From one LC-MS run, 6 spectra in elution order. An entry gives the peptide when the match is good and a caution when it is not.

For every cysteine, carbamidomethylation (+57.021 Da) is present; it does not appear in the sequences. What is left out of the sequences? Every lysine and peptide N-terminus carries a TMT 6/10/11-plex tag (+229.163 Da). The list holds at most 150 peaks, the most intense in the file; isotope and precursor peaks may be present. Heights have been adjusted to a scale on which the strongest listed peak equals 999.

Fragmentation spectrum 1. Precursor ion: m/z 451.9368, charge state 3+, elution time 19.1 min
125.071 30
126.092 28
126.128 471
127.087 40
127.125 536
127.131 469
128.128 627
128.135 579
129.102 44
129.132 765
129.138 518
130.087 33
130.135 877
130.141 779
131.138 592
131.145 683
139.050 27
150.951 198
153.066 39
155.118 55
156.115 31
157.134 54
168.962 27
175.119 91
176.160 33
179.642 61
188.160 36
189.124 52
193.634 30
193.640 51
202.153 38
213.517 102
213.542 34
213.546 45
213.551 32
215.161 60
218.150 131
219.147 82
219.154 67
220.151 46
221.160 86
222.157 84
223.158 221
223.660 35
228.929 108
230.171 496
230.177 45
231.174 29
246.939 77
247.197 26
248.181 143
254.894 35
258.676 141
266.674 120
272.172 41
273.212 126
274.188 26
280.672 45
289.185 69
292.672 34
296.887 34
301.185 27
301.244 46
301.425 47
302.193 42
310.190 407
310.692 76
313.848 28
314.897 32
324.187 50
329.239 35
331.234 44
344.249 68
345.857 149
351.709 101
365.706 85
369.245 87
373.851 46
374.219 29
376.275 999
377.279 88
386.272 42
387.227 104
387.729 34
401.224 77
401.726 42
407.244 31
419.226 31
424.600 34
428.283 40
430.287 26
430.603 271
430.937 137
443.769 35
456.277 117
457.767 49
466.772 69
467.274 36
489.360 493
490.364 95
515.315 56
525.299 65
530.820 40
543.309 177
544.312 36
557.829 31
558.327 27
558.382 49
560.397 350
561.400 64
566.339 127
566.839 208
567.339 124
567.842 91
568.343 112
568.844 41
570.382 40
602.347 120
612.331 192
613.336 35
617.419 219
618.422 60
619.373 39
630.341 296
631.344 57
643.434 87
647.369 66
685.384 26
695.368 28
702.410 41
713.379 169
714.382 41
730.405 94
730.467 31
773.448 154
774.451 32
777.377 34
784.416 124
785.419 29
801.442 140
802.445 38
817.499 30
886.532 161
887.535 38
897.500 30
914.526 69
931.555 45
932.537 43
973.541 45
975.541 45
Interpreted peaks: 376.275 (y1 +K) | 489.360 (y2 +L) | 560.397 (y3 +A) | 386.272 (b1 +R) | 193.640 (b1^2) | 280.672 (b3^2 +SS) | 647.369 (b4 +S) | 324.187 (b4^2) | 643.434 (y4-64) | 730.467 (y5-64) | 817.499 (y6-64) | 456.277 (b2-17) | 543.309 (b3-17) | 630.341 (b4-17) | 730.405 (b5-64) | 777.377 (b5-17) | 801.442 (b6-64) | 914.526 (b7-64) | 619.373 (a4) | 430.603 (prec-64^3) | 230.171 (intact tag) | 126.128 (reporter) | 127.125 (reporter) | 127.131 (reporter) | 128.128 (reporter) | 128.135 (reporter) | 129.132 (reporter) | 129.138 (reporter) | 130.135 (reporter) | 130.141 (reporter) | 131.138 (reporter) | 131.145 (reporter) | 231.174 (intact tag iso1) | 377.279 (y1 iso1) | 430.937 (prec-64^3 iso1) | 490.364 (y2 iso1) | 544.312 (b3-17 iso1) | 561.400 (y3 iso1) | 631.344 (b4-17 iso1) | 802.445 (b6-64 iso1)
Top hit: RSSSM(ox)ALK
Match probability: 99%
PTMs: oxidation on M5
Elemental formula: C51[13C]8H106N14[15N]2O17S
Precursor error: +2.5 ppm
Intensity explained: 60%

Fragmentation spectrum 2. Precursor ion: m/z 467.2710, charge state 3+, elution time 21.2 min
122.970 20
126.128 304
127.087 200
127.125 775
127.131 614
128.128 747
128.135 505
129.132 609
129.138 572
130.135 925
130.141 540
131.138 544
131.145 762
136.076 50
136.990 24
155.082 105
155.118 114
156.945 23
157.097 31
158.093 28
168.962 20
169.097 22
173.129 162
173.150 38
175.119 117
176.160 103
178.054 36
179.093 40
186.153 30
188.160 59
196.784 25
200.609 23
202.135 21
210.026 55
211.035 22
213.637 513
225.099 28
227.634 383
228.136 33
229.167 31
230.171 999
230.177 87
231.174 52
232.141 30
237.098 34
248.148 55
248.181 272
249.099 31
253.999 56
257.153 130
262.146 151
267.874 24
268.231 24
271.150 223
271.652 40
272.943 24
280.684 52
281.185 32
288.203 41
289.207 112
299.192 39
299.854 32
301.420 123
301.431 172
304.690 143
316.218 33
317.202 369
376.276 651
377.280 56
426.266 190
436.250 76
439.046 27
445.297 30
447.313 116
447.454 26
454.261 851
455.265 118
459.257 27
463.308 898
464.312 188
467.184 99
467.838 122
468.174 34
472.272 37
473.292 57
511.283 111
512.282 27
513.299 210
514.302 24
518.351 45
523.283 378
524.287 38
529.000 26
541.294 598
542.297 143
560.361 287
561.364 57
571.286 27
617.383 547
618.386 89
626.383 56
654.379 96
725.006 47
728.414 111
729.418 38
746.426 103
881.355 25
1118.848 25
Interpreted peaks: 376.276 (y1 +K) | 463.308 (y2 +S) | 560.361 (y3 +P) | 280.684 (y3^2) | 617.383 (y4 +G) | 746.426 (y5 +E) | 317.202 (b1 +S) | 454.261 (b2 +H) | 227.634 (b2^2) | 541.294 (b3 +S) | 271.150 (b3^2) | 654.379 (b4 +L) | 445.297 (y2-18) | 728.414 (y5-18) | 436.250 (b2-18) | 523.283 (b3-18) | 262.146 (b3-18^2) | 289.207 (a1) | 426.266 (a2) | 513.299 (a3) | 626.383 (a4) | 127.087 (GP-28 internal) | 155.082 (GP internal) | 225.099 (HS internal) | 230.171 (intact tag) | 126.128 (reporter) | 127.125 (reporter) | 127.131 (reporter) | 128.128 (reporter) | 128.135 (reporter) | 129.132 (reporter) | 129.138 (reporter) | 130.135 (reporter) | 130.141 (reporter) | 131.138 (reporter) | 131.145 (reporter) | 228.136 (b2^2 iso1) | 231.174 (intact tag iso1) | 271.652 (b3^2 iso1) | 281.185 (y3^2 iso1) | 377.280 (y1 iso1) | 455.265 (b2 iso1) | 464.312 (y2 iso1) | 514.302 (a3 iso1) | 524.287 (b3-18 iso1) | 542.297 (b3 iso1) | 561.364 (y3 iso1) | 618.386 (y4 iso1) | 729.418 (y5-18 iso1)
Top hit: SHSLEGPSK
Match probability: 99%
PTMs: only the fixed ones
Elemental formula: C55[13C]8H104N14[15N]2O19
Precursor error: +2.8 ppm
Intensity explained: 80%

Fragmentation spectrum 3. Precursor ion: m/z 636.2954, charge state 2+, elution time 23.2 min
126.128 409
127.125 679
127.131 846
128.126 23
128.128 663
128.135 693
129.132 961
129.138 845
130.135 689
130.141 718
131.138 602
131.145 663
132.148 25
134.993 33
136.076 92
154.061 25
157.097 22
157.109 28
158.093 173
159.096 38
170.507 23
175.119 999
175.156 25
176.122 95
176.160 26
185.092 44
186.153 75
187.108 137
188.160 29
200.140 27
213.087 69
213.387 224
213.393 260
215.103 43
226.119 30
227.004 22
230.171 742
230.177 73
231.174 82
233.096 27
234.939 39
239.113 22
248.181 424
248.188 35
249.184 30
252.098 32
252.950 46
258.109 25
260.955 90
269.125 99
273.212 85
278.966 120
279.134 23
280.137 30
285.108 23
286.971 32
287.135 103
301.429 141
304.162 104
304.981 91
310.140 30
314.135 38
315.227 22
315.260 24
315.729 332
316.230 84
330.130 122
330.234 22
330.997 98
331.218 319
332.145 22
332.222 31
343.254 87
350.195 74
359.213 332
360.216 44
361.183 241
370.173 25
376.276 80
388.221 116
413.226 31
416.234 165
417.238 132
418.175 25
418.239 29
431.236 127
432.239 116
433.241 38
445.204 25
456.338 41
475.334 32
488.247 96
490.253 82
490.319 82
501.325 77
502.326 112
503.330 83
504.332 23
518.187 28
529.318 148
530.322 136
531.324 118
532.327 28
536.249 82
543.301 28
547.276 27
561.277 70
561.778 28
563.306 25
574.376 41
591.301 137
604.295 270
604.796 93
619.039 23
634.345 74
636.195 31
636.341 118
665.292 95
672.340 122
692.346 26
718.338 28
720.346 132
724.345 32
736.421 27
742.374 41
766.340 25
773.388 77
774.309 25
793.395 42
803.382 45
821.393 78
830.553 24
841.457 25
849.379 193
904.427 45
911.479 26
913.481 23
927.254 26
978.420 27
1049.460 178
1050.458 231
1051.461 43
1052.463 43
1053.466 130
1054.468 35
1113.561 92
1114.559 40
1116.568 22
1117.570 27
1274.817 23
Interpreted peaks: 175.119 (y1 +R) | 304.162 (y2 +E) | 359.213 (b1 +E) | 490.253 (b2 +M) | 591.301 (b3 +T) | 720.346 (b4 +E) | 821.393 (b5 +T) | 157.109 (y1-18) | 158.093 (y1-17) | 287.135 (y2-17) | 488.247 (y4-64) | 332.145 (y5-18^2) | 718.338 (y6-64) | 849.379 (y7-64) | 803.382 (b5-18) | 904.427 (b6-64) | 331.218 (a1) | 563.306 (a3) | 692.346 (a4) | 793.395 (a5) | 604.295 (prec-64^2) | 230.171 (intact tag) | 126.128 (reporter) | 127.125 (reporter) | 127.131 (reporter) | 128.126 (reporter) | 128.128 (reporter) | 128.135 (reporter) | 129.132 (reporter) | 129.138 (reporter) | 130.135 (reporter) | 130.141 (reporter) | 131.138 (reporter) | 131.145 (reporter) | 132.148 (reporter iso1) | 159.096 (y1-17 iso1) | 176.122 (y1 iso1) | 231.174 (intact tag iso1) | 332.222 (a1 iso1) | 360.216 (b1 iso1) | 604.796 (prec-64^2 iso1)
Top hit: EMTETM(ox)ER
Match probability: 75%
Other contenders: EM(ox)TETMER (25%)

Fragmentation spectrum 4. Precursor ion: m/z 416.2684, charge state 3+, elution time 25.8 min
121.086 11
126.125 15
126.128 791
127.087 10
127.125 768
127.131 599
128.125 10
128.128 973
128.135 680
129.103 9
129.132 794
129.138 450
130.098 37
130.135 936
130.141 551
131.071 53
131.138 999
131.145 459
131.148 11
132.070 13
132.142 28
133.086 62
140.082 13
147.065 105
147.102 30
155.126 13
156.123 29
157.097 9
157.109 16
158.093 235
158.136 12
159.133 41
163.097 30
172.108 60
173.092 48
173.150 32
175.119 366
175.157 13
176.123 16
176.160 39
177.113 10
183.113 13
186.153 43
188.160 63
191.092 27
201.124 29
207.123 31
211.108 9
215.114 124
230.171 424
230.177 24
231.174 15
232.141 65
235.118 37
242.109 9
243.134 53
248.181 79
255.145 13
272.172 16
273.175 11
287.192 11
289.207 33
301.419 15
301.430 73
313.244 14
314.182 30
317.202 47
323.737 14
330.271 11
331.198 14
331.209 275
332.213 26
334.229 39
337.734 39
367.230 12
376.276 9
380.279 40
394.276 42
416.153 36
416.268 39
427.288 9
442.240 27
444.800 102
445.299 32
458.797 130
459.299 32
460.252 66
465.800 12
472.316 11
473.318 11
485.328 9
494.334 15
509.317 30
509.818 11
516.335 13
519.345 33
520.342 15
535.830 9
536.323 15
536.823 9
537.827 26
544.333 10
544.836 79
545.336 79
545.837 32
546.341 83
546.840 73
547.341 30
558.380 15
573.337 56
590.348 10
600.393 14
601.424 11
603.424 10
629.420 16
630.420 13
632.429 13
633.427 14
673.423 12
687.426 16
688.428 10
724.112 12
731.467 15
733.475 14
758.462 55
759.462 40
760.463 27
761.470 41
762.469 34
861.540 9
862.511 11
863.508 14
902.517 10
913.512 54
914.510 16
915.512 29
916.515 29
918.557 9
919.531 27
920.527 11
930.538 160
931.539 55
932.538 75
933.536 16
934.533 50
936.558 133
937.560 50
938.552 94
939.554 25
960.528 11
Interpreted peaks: 175.119 (y1 +R) | 232.141 (y2 +G) | 331.209 (y3 +V) | 460.252 (y4 +E) | 573.337 (y5 +L) | 465.800 (y6^2 +K) | 317.202 (b1 +S) | 337.734 (b2^2 +K) | 394.276 (b3^2 +L) | 458.797 (b4^2 +E) | 157.109 (y1-18) | 158.093 (y1-17) | 215.114 (y2-17) | 314.182 (y3-17) | 442.240 (y4-18) | 289.207 (a1) | 416.268 (prec^3) | 600.393 (KLE internal) | 230.171 (intact tag) | 126.125 (reporter) | 126.128 (reporter) | 127.125 (reporter) | 127.131 (reporter) | 128.125 (reporter) | 128.128 (reporter) | 128.135 (reporter) | 129.132 (reporter) | 129.138 (reporter) | 130.135 (reporter) | 130.141 (reporter) | 131.138 (reporter) | 131.145 (reporter) | 131.148 (reporter) | 176.123 (y1 iso1) | 231.174 (intact tag iso1) | 332.213 (y3 iso1) | 459.299 (b4^2 iso1)
Top hit: SKLEVGR
Match probability: 99%
PTMs: only the fixed ones
Elemental formula: C49[13C]8H101N13[15N]2O15
Precursor error: +1.8 ppm
Intensity explained: 75%

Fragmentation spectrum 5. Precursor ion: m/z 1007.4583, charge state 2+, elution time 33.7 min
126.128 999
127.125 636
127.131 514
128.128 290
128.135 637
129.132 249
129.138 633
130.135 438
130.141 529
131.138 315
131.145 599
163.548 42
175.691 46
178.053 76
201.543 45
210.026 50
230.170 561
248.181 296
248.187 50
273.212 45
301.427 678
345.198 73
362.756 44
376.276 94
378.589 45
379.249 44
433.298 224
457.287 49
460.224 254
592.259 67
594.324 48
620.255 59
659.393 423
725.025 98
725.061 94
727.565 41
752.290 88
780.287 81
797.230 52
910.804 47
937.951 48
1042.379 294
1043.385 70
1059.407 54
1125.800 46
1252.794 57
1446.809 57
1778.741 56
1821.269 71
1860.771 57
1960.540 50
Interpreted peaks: 376.276 (y1 +K) | 433.298 (y2 +G) | 659.393 (y4 +PE) | 345.198 (b1 +D) | 460.224 (b2 +D) | 620.255 (b3 +C) | 780.287 (b4 +C) | 1042.379 (b6 +FD) | 592.259 (a3) | 752.290 (a4) | 230.170 (intact tag) | 126.128 (reporter) | 127.125 (reporter) | 127.131 (reporter) | 128.128 (reporter) | 128.135 (reporter) | 129.132 (reporter) | 129.138 (reporter) | 130.135 (reporter) | 130.141 (reporter) | 131.138 (reporter) | 131.145 (reporter) | 1043.385 (b6 iso1)
Top hit: DDCCFDANQPEGK
Match probability: 99%
PTMs: only the fixed ones
Elemental formula: C77[13C]8H130N20[15N]2O30S2
Precursor error: +2.3 ppm
Intensity explained: 77%

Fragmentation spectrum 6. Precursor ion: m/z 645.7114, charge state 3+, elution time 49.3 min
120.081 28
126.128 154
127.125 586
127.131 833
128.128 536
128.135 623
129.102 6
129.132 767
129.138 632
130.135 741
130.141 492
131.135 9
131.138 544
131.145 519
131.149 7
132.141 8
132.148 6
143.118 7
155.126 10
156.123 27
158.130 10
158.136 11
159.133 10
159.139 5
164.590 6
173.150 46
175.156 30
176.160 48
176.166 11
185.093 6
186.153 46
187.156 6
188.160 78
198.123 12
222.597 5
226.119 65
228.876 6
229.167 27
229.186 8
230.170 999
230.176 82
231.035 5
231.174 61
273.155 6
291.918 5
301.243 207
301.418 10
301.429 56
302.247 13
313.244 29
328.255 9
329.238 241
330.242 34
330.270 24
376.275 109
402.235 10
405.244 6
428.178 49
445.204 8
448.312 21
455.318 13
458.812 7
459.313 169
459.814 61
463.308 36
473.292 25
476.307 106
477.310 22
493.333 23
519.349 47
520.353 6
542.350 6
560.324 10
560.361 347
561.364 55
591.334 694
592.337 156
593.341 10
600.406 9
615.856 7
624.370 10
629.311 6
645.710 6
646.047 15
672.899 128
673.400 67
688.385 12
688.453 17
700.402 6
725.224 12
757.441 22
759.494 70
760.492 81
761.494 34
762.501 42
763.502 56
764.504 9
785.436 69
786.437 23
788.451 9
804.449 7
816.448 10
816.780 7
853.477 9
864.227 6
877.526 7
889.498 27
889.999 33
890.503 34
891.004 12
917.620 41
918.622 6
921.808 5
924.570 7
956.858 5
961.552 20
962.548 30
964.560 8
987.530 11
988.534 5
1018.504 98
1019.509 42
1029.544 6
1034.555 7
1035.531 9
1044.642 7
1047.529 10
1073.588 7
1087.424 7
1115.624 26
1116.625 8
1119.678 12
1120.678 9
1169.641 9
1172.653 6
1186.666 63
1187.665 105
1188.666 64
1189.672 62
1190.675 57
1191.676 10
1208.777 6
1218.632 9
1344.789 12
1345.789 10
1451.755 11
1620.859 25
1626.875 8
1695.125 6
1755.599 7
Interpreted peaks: 376.275 (y1 +K) | 463.308 (y2 +S) | 560.361 (y3 +P) | 917.620 (y4 +K) | 459.313 (y4^2) | 1119.678 (y6 +SD) | 624.370 (y7^2 +Q) | 1344.789 (y8 +P) | 672.899 (y8^2) | 329.238 (b1 +V) | 476.307 (b2 +F) | 591.334 (b3 +D) | 688.385 (b4 +P) | 816.448 (b5 +Q) | 1018.504 (b7 +SD) | 542.350 (y3-18) | 615.856 (y7-17^2) | 301.243 (a1) | 448.312 (a2) | 788.451 (a5) | 645.710 (prec^3) | 185.093 (PS internal) | 198.123 (PQ-28 internal) | 226.119 (PQ internal) | 428.178 (DPQS internal) | 455.318 (KP internal) | 473.292 (DK internal) | 560.324 (SDK internal) | 785.436 (PQSDK internal) | 120.081 (imm(F)) | 230.170 (intact tag) | 126.128 (reporter) | 127.125 (reporter) | 127.131 (reporter) | 128.128 (reporter) | 128.135 (reporter) | 129.132 (reporter) | 129.138 (reporter) | 130.135 (reporter) | 130.141 (reporter) | 131.135 (reporter) | 131.138 (reporter) | 131.145 (reporter) | 131.149 (reporter) | 132.141 (reporter iso1) | 132.148 (reporter iso1) | 231.174 (intact tag iso1) | 302.247 (a1 iso1) | 330.242 (b1 iso1) | 459.814 (y4^2 iso1) | 477.310 (b2 iso1) | 561.364 (y3 iso1) | 592.337 (b3 iso1) | 593.341 (b3 iso2) | 673.400 (y8^2 iso1) | 786.437 (PQSDK internal iso1) | 918.622 (y4 iso1) | 1019.509 (b7 iso1) | 1120.678 (y6 iso1) | 1345.789 (y8 iso1)
Top hit: VFDPQSDKPSK
Match probability: 99%
PTMs: only the fixed ones
Elemental formula: C79[13C]12H146N17[15N]3O25
Precursor error: +2.2 ppm
Intensity explained: 85%

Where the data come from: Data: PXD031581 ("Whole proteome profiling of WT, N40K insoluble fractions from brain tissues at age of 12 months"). Sample source (organism): Mus musculus. Insoluble proteome of hippocampus from 12-month-old wild-type and N40K transgenic mice (splicing-related Alzheimer's disease model) was profiled to find protein changes in insoluble fractions. Samples were TMT-multiplexed and fractionated by basic pH reverse-phase chromatography before LC-MS/MS. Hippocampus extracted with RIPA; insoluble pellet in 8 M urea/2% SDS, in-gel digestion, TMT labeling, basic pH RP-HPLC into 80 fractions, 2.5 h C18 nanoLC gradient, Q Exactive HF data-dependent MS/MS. Experimental condition: run type: fraction series; material: hippocampus; time: 12 months of age; extract: RIPA-insoluble fraction (8 M urea, 2% SDS); tmt mix: wild type and N40K transgenic; fraction: 15. Digestion enzyme: trypsin. The peptide ions were fragmented by HCD; the mass spectrometer was Q Exactive HF.